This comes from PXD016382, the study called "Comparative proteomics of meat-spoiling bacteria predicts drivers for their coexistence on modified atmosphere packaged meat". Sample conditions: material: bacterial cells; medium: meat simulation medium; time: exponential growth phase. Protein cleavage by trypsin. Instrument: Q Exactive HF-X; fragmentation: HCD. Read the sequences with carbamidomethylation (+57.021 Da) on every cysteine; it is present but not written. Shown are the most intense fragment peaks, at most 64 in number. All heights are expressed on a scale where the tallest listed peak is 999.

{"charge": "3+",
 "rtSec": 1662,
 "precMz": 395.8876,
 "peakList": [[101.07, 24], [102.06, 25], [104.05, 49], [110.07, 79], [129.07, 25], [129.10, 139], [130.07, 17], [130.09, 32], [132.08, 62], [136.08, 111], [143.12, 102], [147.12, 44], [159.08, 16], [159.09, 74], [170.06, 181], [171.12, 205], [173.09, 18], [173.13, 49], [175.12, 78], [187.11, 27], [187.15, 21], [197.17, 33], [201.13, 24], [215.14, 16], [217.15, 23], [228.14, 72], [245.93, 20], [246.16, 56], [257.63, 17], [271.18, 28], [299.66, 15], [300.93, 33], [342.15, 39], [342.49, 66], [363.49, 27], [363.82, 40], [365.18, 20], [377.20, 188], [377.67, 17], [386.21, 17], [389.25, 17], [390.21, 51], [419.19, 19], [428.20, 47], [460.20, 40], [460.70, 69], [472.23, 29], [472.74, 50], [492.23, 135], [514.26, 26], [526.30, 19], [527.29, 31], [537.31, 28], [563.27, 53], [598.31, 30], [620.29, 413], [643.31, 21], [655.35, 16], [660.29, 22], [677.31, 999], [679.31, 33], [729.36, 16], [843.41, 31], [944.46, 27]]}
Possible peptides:
1. KITGMEHIEK: strong
Modifications: none
Elemental formula: C51H88N14O16S
Theoretical neutral mass: 1184.6223 Da
Explained intensity: 14%
Organism: Brochothrix thermosphacta
Neutral mass: 1184.641 Da
Stretches of unproven order: K1-I2, G4-M5, I8-E9
Matched peaks: 129.10 (y1-H2O), 110.07 (Imm-H), 390.21 (p-NH3³⁺), 472.74 (y8²⁺), 104.05 (Imm-M), 147.12 (y1), 130.09 (y1-NH3), 843.41 (y7), 944.46 (y8), 102.06 (Imm-E), 526.30 (y4), 389.25 (y3), 130.07 (y2-NH3²⁺), 655.35 (y5)
Further peaks fit a co-eluting peptide: LGGADMAR [z=2] - 171.12 (b2), 175.12 (y1), 228.14 (b3), 246.16 (y2), 377.20 (y3), 492.23 (y4), 563.27 (y5), 620.29 (y6), 677.31 (y7)